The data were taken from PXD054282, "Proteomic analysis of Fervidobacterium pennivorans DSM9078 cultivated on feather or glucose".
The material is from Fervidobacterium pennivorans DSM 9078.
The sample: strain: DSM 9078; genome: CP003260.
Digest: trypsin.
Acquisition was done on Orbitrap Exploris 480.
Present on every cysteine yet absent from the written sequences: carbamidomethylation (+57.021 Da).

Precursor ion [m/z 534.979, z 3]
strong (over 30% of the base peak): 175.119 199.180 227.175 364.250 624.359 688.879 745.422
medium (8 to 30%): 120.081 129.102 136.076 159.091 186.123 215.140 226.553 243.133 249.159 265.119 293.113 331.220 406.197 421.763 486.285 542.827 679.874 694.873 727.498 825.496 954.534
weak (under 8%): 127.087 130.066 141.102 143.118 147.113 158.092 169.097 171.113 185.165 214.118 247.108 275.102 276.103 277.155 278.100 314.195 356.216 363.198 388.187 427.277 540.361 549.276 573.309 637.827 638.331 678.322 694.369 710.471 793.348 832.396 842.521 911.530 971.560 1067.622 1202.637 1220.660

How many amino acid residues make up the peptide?
The peptide is 13 residues long.

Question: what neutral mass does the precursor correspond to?
1601.915 Da, the result of (m/z minus 1.00728) times 3.

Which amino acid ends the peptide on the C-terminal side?
Arginine, symbol R.

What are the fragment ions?
136.08 imm(Y); 143.12 internal GL-CO; 158.09 y(1)-NH3; 171.11 internal GL; 175.12 y(1); 199.18 a(2); 215.14 internal LE-CO; 227.18 b(2); 243.13 internal LE; 249.16 internal YL-CO; 265.12 internal EY-CO; 275.10 internal EY-H2O; 277.16 internal YL; 293.11 internal EY; 314.20 y(2)-NH3; 331.22 y(2); 356.22 b(3); 364.25 y(6)(2+); 388.19 internal LEY-H2O; 406.20 internal LEY; 421.76 y(7)(2+); 427.28 y(3)-NH3; 486.29 y(8)(2+); 540.36 y(4)-NH3; 542.83 y(9)(2+); 624.36 y(10)(2+); 679.87 y(11)-H2O(2+); 688.88 y(11)(2+); 710.47 y(6)-NH3; 727.50 y(6); 745.42 y(12)(2+); 825.50 y(7)-NH3; 842.52 y(7); 954.53 y(8)-NH3; 971.56 y(8); 1067.62 y(9)-NH3

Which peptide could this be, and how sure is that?
LLEYLEDGLLLRR
ID confidence: 0.99

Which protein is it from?
Fe-S oxidoreductase (Ferpe_0955, H9UC22), residues 365 to 377.

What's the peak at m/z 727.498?
What appears at m/z 727.498 is y(6), namely the last 6 residues (GLLLRR), charge 1+.

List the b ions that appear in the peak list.
b2 and b3.